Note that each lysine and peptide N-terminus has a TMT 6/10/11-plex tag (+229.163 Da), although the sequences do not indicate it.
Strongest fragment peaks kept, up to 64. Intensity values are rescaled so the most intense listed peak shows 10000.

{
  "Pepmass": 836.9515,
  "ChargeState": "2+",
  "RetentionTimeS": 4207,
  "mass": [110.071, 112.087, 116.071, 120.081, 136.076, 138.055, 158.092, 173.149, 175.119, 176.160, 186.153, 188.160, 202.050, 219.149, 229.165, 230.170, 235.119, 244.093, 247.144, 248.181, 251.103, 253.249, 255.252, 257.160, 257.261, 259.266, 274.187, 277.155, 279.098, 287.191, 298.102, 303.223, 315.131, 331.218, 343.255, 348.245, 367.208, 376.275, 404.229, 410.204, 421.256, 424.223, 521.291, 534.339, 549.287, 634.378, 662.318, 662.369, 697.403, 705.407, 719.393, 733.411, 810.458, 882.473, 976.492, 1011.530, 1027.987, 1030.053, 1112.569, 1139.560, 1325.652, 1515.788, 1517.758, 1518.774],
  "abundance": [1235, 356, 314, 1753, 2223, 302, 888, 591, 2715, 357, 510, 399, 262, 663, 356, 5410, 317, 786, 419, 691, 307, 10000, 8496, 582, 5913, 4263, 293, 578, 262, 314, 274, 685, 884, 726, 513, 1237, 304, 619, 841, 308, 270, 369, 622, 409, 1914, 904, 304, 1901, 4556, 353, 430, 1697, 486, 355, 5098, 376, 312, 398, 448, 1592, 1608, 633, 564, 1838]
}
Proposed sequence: TW[Dioxidation]LAQDYLFVR
How sure: probable
Matched intensity: 45%
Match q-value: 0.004
Measured neutral mass: 1671.888 Da
Residues whose order the peaks leave open: Q5-D6
Matched peaks: 112.087 -> immonium R-17, 120.081 -> immonium F, 136.076 -> immonium Y, 158.092 -> y(1)-17, 175.119 -> y(1), 230.170 -> cleaved tag, 257.160 -> y(2)-17, 274.187 -> y(2), 303.223 -> a(1), 315.131 -> int. AQD, 331.218 -> b(1), 404.229 -> y(3)-17, 421.256 -> y(3), 424.223 -> int. YLF, 521.291 -> a(2), 534.339 -> y(4), 549.287 -> b(2), 634.378 -> a(3), 662.369 -> b(3), 697.403 -> y(5), 733.411 -> b(4), 976.492 -> b(6), 1011.530 -> y(8), 1139.560 -> b(7), 1325.652 -> y(10)-17

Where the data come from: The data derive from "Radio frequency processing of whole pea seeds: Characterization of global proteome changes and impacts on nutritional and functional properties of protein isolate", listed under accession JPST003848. Species sampled: Lathyrus oleraceus subsp. oleraceus. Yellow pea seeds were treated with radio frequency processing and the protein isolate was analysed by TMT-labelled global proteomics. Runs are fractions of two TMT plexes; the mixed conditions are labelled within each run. Experimental condition: material: seed protein isolate. Proteins were cut into peptides with trypsin. The instrument used was Q Exactive.